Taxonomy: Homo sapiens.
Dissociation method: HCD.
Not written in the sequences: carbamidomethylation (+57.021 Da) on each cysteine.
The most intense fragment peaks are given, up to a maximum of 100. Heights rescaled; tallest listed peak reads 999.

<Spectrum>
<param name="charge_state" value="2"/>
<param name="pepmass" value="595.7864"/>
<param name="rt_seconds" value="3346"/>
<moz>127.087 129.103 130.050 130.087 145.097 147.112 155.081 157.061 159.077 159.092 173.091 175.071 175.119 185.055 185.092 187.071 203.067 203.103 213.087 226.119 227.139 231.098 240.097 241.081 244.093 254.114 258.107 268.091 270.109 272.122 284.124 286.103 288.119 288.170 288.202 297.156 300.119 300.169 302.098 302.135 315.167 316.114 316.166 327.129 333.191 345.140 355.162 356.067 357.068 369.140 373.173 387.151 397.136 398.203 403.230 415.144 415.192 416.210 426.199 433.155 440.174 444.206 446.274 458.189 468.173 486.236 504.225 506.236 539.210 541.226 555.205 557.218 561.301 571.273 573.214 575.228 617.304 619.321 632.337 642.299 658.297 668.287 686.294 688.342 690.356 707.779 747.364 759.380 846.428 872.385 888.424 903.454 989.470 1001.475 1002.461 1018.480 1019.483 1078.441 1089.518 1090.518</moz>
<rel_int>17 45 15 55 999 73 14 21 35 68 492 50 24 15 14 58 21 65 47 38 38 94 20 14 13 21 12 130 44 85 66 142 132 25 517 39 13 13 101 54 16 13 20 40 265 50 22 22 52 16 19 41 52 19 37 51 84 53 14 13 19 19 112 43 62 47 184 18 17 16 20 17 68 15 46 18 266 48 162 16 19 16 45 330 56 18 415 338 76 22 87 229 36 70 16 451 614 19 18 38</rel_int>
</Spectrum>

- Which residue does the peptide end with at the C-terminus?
  Lysine (K)

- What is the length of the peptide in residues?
  Residue count: 11.

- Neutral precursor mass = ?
  1189.558 Da, where the mass equals 2 times (m/z − 1.00728).

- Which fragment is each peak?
  a2 = 145.097, b2 = 173.091, y9 = 1018.480, y6 = 747.364, y2 = 333.191, y8 = 903.454, y5 = 632.337, b3 = 288.119, y3 = 446.274, internal DAD = 302.098, internal DGV = 272.122, y7 = 846.428, y1 = 147.112, imm W = 159.092, y4 = 561.301, internal AD = 187.071, y1-NH3 = 130.087, a5 = 416.210, b4 = 345.140, internal ADLW = 486.236, y1-H2O = 129.103, b3-H2O = 270.109, internal DGVD = 387.151, b4-H2O = 327.129, internal AD-CO = 159.077, y2-NH3 = 316.166, b5 = 444.206, y10 = 1089.518, b6-H2O = 541.226, b5-H2O = 426.199, b2-H2O = 155.081, internal LW = 300.169, internal ADG = 244.093

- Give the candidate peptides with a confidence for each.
  TADGVDADLWK (prob. 99%)

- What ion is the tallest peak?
  That peak, m/z 145.097, is a2: the first 2 residues (TA), charge 1+, minus CO.

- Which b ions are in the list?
  b2, b3, b4 and b5.

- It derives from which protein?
  Multivesicular body subunit 12B (MVB12B, Q9H7P6), residues 72 to 82.

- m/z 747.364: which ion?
  m/z 747.364 is labelled y6, which refers to the last 6 residues (DADLWK), charge 1+.